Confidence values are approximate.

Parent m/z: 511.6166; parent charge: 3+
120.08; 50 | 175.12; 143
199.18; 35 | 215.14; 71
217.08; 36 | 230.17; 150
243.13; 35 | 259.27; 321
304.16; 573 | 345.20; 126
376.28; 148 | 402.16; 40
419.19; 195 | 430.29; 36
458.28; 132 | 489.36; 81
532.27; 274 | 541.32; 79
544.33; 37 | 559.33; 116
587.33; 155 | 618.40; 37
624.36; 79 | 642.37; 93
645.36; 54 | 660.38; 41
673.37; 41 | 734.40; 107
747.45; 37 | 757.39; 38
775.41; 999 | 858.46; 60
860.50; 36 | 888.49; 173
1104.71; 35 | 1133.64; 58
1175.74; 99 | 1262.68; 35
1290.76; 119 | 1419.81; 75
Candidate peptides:
* (+229.16)-DLTTDLIIN(+0.98)ER (confidence 99%)
Bond coverage: 10 of 10
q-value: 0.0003
Organism: Bacillus subtilis
Fragment matches:
175.12	y1
215.14	int(LT)
217.08	int(TD)
230.17	tag ion
304.16	y2
345.20	b1
402.16	y3-NH3
419.19	y3
430.29	a2
458.28	b2
532.27	y4
541.32	b3-H2O
559.33	b3
642.37	b4-H2O
645.36	y5
660.38	b4
757.39	b5-H2O
775.41	b5
860.50	a6
888.49	b6

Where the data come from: Species of origin: Bacillus subtilis PY79. Protease: trypsin. MS/MS acquired on Orbitrap Fusion.